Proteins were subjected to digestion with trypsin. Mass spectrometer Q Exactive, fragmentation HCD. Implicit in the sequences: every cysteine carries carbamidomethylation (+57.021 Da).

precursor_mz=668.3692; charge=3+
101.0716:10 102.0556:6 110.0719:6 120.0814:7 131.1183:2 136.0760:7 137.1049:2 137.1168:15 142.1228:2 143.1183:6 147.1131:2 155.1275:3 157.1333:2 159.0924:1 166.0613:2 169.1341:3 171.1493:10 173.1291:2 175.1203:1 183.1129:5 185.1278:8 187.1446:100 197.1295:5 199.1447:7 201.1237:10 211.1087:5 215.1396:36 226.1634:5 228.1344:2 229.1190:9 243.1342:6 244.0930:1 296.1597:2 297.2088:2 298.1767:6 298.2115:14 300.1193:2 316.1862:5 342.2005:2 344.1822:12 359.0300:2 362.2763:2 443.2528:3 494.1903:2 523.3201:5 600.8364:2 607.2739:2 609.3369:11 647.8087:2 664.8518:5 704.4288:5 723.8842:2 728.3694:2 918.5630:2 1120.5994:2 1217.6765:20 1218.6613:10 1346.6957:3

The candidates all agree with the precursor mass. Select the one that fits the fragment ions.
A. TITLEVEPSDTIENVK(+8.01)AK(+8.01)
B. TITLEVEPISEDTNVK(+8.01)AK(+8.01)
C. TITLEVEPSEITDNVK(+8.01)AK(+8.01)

A
Totals of matched b and y ions: 11 for A, 9 for B and 9 for C.

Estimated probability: 0.99
Matched peaks: 155.1275 [y1] | 226.1634 [y2] | 362.2763 [y3] | 704.4288 [y6] | 918.5630 [y8] | 1120.5994 [y10] | 1217.6765 [y11] | 609.3369 [y11++] | 1346.6957 [y12] | 215.1396 [b2] | 316.1862 [b3] | 137.1168 [y1-H2O] | 173.1291 [y3-NH3++] | 600.8364 [y11-NH3++] | 664.8518 [y12-H2O++] | 197.1295 [b2-H2O] | 298.1767 [b3-H2O] | 187.1446 [a2] | 201.1237 [int EV-CO] | 211.1087 [int EV-H2O] | 229.1190 [int EV] | 243.1342 [int LE] | 244.0930 [int EN] | 300.1193 [int PSD] | 342.2005 [int LEV] | 344.1822 [int TLE] | 443.2528 [int TLEV] | 102.0556 [immonium E]